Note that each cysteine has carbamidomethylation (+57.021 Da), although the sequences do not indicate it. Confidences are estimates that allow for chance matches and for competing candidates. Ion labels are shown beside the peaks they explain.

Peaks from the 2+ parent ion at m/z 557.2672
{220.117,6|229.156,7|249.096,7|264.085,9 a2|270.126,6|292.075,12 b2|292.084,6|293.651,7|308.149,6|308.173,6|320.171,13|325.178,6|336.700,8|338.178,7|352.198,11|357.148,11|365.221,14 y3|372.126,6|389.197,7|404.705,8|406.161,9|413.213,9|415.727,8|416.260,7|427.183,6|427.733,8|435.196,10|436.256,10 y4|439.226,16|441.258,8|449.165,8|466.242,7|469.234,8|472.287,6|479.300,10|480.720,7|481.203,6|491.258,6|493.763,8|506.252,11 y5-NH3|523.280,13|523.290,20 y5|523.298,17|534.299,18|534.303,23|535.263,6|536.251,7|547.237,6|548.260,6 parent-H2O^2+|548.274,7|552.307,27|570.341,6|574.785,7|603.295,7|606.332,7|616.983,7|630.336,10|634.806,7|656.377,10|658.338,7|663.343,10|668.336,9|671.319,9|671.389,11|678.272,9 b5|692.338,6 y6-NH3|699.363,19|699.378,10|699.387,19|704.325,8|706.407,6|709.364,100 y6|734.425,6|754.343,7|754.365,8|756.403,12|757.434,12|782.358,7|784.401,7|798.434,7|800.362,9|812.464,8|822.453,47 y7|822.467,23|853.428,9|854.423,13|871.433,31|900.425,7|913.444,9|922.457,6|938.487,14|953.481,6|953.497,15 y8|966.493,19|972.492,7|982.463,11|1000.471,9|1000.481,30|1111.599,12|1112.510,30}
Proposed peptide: CMIWSAFAK
Conf.: almost certain
Modified residues: only the fixed ones; Formula: C51H76N12O12S2; Mass error: +4.6 ppm; Share of listed intensity explained: 23%; Bond coverage: 6 of 8; Order taken from the database: F7-K9

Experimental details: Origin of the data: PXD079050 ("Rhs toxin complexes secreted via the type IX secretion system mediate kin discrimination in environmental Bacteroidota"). Species of origin: Chryseobacterium nematophagum. Experimental condition: material: culture supernatant (secreted proteins); time: overnight culture; extract: TCA precipitation. Cleavage enzyme: trypsin. The instrument used was timsTOF HT.